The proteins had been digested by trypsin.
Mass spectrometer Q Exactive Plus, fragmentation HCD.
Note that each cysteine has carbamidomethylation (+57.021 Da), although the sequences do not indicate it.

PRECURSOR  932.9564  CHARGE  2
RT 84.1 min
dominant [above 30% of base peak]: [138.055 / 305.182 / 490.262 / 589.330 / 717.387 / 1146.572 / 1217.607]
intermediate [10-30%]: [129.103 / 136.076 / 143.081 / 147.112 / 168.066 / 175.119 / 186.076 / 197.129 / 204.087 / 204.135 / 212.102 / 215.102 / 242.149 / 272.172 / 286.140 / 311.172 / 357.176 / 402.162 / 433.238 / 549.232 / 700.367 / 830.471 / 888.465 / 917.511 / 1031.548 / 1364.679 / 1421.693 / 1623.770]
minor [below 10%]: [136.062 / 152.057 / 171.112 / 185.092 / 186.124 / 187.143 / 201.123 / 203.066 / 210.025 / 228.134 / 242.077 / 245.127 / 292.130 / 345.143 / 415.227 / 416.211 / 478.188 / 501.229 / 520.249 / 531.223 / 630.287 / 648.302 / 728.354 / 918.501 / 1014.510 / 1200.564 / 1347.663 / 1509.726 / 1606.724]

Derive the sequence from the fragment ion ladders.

The precursor at m/z 932.9564, charge 2+, has a neutral mass of 1863.898 Da.

For the y series, read from the C-terminus and start from water plus a proton (19.018):
y1 147.112: +128.094 = K
y2 204.135: +57.023 = G
y3 305.182: +101.047 = T
y4 433.238: +128.056 = Q
y5 490.262: +57.024 = G
y6 589.330: +99.068 = V
y7 717.387: +128.057 = Q
y8 830.471: +113.084 = L/I
y9 917.511: +87.040 = S
y10 1031.548: +114.037 = N
y11 1146.572: +115.024 = D
y12 1217.607: +71.035 = A
y13 1364.679: +147.072 = F
y14 1421.693: +57.014 = G
y16 1623.770: +202.077 = tentatively A + M, or D + S, or T + T, order unknown
From the last y ion to the whole peptide (MH+): 241.14 = tentatively L/I + Q, order unknown

With a proton (1.007) as the starting point, the b ladder from the N-terminus reads:
b2 143.081: +142.074 = a gap consistent with A + A
b3 242.149: +99.068 = V
b4 357.176: +115.027 = D
b6 501.229: +144.053 = tentatively G + S, order unknown
b7 648.302: +147.073 = F

b 357.176 plus y 1421.693 differs from the neutral mass plus two protons by 87.04 = S

Combined: <142.074>VDSGFADNSLQVGQTGK. These steps give only the mass of each gap. Read L as L or I.

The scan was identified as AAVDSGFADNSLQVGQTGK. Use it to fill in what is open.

142.074 Da is AA, whose residues add up to 142.074.
The whole peptide comes to 1863.896 Da, against 1863.898 measured.

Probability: 0.99
Peak annotations: 490.262 (y5), 589.330 (y6), 1217.607 (y12), 305.182 (y3), 1146.572 (y11), 717.387 (y7), 143.081 (b2), 204.135 (y2), 129.103 (y1-18), 700.367 (y7-17), 1031.548 (y10), 917.511 (y9), 147.112 (y1), 1364.679 (y13), 357.176 (b4), 830.471 (y8), 242.149 (b3), 1421.693 (y14), 286.140 (int. AVD), 1623.770 (y16), 215.102 (int. VD), 433.238 (y4), 648.302 (b7), 201.123 (int. SL), 203.066 (int. DS), 292.130 (int. SGF), 501.229 (b6), 1347.663 (y13-17), 1606.724 (y16-17), 416.211 (y4-17), 415.227 (y4-18), 630.287 (b7-18), 1014.510 (y10-17), 171.112 (int. AV), 186.124 (y2-18), 228.134 (int. QV)